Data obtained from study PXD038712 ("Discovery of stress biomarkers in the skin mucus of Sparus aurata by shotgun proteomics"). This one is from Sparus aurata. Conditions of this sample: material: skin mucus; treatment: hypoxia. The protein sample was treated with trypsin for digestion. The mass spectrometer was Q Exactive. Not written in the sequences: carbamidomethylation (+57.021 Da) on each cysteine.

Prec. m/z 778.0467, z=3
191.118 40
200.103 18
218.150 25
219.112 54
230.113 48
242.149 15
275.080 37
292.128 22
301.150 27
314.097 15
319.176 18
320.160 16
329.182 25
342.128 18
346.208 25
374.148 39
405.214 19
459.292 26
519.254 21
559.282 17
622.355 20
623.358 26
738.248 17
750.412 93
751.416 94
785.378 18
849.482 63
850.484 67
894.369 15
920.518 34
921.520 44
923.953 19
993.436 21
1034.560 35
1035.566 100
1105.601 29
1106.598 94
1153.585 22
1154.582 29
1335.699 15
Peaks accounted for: 374.148 b_3 | 275.080 b_2 | 1154.582 y_11+i | 1153.585 y_11 | 785.378 y_7 | 559.282 y_5
Leading candidate: CNVLPTEEHVTGPLPEPASER (confidence 0.90)
Modifications: only the fixed ones
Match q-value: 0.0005
Protein's organism: Sparus aurata
Measured neutral mass: 2331.118 Da
Order taken from the database: C1-N2, L4-V10, T11-L14, P15-E16, P17-R21
Probably mixed in: FATQANAVGAYIQAK [z=2] - 218.150 y_2 | 219.112 b_2 | 320.160 b_3 | 346.208 y_3 | 459.292 y_4 | 519.254 b_5 | 622.355 y_5 | 750.412 y_7 | 849.482 y_8 | 920.518 y_9 | 1034.560 y_10 | 1105.601 y_11